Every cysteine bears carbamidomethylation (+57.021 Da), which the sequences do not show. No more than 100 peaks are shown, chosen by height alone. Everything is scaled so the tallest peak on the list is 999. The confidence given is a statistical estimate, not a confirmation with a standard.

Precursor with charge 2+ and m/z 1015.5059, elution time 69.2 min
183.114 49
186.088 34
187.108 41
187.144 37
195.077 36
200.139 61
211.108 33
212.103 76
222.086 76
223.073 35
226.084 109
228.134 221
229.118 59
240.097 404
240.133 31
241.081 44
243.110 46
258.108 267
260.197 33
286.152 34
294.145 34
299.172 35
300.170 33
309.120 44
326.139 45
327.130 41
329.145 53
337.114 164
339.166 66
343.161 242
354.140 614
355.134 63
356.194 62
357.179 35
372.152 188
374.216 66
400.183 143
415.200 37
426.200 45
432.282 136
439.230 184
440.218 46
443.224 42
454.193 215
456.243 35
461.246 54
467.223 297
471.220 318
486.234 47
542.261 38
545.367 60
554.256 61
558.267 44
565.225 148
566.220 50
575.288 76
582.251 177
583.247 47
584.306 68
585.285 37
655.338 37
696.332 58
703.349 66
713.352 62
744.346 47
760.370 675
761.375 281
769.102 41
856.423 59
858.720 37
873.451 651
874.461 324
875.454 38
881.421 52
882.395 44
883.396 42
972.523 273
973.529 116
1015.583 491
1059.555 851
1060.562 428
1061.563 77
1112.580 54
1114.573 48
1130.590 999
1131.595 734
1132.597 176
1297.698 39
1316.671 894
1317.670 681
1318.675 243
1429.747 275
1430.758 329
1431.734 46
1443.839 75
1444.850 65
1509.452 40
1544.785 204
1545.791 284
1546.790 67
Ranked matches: no confident match

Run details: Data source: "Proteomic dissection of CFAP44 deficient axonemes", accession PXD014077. The sample under study is from Leishmania mexicana MHOM/GT/2001/U1103. Recorded for this sample: strain: MHOM/GT/2001/U1103 Cas9 T7; material: flagellar skeletons (axonemes) of promastigotes; genotype: parental (Cas9 T7); extract: detergent- and salt-insoluble flagellar skeleton fraction. enzyme=trypsin. How were the spectra acquired? On Q Exactive, using HCD.